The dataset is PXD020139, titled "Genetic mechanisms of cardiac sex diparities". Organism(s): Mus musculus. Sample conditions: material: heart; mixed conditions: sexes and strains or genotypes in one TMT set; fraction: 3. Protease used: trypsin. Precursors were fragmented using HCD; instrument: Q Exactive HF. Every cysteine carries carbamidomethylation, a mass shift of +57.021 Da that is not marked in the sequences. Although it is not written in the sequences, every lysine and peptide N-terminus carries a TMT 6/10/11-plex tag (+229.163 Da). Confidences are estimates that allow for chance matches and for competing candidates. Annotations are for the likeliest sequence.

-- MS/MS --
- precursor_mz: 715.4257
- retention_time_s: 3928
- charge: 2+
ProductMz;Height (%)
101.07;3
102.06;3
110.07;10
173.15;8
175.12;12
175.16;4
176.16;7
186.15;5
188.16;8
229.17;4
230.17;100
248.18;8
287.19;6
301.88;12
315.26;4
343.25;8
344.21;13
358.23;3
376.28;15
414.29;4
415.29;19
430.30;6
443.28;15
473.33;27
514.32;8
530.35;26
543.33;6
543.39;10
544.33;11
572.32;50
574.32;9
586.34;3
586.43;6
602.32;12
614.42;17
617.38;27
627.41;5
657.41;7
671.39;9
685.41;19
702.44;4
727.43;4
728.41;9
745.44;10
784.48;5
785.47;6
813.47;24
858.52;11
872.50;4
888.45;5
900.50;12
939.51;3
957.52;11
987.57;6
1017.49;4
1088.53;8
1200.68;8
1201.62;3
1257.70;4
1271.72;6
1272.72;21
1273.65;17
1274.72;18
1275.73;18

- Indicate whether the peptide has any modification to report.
  No, none.

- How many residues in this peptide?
  10 residues long.

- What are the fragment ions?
  376.28 is y1; 473.33 is y2; 530.35 is y3; 617.38 is y4; 745.44 is y5; 858.52 is y6; 987.57 is y7; 287.19 is b1; 344.21 is b2; 443.28 is b3; 572.32 is b4; 685.41 is b5; 813.47 is b6; 900.50 is b7; 957.52 is b8; 727.43 is y5-H2O; 728.41 is y5-NH3; 939.51 is b8-H2O; 415.29 is a3; 544.33 is a4; 657.41 is a5; 785.47 is a6; 872.50 is a7; 101.07 is imm Q; 102.06 is imm E; 230.17 is intact tag

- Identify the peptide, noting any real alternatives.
  GGVELQSGPK (confidence 99%)
Probable co-eluting peptide: LAEQLSQQER (2+, m/z 715.89): 175.12 is y1; 414.29 is b2; 543.33 is b3; 671.39 is b4; 784.48 is b5; 888.45 is y7; 1017.49 is y8; 1088.53 is y9